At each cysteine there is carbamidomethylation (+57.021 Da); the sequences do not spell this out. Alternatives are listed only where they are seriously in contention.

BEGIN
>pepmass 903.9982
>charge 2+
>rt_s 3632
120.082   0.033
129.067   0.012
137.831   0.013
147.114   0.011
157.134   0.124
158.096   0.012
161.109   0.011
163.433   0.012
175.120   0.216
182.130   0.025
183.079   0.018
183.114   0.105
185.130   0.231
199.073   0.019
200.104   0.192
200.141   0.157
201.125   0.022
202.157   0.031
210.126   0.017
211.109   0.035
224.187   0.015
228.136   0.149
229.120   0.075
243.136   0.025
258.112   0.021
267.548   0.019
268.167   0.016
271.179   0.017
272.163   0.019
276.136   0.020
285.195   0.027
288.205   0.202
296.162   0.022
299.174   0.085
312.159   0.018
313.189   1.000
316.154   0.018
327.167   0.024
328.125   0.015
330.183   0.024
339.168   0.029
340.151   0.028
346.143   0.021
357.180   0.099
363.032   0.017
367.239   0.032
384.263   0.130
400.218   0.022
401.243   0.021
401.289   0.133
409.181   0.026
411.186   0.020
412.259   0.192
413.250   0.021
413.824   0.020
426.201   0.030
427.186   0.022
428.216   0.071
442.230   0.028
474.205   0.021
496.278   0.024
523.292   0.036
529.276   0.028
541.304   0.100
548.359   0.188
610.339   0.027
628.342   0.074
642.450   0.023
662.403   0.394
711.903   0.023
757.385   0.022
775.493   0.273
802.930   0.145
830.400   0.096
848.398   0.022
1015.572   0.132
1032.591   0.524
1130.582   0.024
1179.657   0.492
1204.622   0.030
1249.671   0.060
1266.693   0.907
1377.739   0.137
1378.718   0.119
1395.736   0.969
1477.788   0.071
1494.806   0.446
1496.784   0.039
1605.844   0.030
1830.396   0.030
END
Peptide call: LAQVESFQELNFLLR
Confidence: secure
Molecular formula: C83H131N21O24
Theoretical neutral mass: 1805.9676 Da
Error: +7.9 ppm
Cleavages seen: 12 of 14
Protein's organism: Homo sapiens
Order taken from the database: L1-A2, Q8-E9
Interpreted peaks: 175.120 (y1), 288.205 (y2), 401.289 (y3), 548.359 (y4), 662.403 (y5), 775.493 (y6), 1032.591 (y8), 1179.657 (y9), 1266.693 (y10), 1395.736 (y11), 1494.806 (y12), 185.130 (b2), 313.189 (b3), 412.259 (b4), 541.304 (b5), 158.096 (y1-NH3), 271.179 (y2-NH3), 384.263 (y3-NH3), 1015.572 (y8-NH3), 1249.671 (y10-NH3), 1378.718 (y11-NH3), 1477.788 (y12-NH3), 1605.844 (y13-NH3), 802.930 (y13-H2O^2), 296.162 (b3-NH3), 523.292 (b5-H2O), 157.134 (a2), 285.195 (a3), 200.104 (int AQ), 200.141 (int QV-CO), 201.125 (int VE-CO), 211.109 (int VE-H2O), 228.136 (int QV), 229.120 (int VE), 243.136 (int EL), 258.112 (int QE), 276.136 (int FQ), 299.174 (int AQV), 316.154 (int VES), 339.168 (int QVE-H2O), 357.180 (int QVE), 428.216 (int AQVE), 120.082 (imm(F))

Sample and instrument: Taxonomy: Homo sapiens. Fragmentation: HCD.